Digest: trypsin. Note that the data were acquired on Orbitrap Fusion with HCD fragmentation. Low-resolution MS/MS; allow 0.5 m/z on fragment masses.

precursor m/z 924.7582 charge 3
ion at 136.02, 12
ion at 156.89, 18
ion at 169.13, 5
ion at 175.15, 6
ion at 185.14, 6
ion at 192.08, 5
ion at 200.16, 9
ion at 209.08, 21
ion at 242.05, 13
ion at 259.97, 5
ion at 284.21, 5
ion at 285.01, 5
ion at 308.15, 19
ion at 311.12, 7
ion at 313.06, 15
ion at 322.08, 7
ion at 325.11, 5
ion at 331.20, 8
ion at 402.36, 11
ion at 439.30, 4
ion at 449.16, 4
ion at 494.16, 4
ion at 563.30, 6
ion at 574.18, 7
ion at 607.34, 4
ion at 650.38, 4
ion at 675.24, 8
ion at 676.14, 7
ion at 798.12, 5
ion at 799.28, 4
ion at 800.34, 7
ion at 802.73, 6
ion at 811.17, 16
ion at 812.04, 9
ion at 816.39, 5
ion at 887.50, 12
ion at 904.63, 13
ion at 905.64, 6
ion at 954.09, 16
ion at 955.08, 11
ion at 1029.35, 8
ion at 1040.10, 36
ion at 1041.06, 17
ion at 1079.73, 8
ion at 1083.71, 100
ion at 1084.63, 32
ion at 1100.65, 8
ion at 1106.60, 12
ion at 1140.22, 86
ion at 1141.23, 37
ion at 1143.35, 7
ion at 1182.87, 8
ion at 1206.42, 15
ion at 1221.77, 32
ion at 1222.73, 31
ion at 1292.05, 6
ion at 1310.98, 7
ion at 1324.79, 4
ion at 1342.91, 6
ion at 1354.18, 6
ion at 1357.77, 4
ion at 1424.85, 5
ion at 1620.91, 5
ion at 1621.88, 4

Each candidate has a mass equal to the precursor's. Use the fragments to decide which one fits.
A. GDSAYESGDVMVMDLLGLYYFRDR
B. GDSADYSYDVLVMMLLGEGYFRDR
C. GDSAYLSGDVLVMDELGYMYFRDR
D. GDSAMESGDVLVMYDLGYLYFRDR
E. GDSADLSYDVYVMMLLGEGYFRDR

C, that is, GDSAYLSGDVLVMDELGYMYFRDR. Matches among the b and y ions: 8 for A, 5 for B, 15 for C, 6 for D and 5 for E.

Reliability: high, 99%
Peak assignments: [(136.02, "Imm-Y"), (175.15, "y1"), (242.05, "b3-H2O"), (259.97, "b3"), (313.06, "b4-H2O"), (331.20, "b4"), (494.16, "b5"), (607.34, "b6"), (887.50, "y6"), (904.63, "y14^2+"), (954.09, "y15^2+"), (1040.10, "y17^2+"), (1083.71, "y18^2+"), (1140.22, "y19^2+"), (1221.77, "y20^2+")]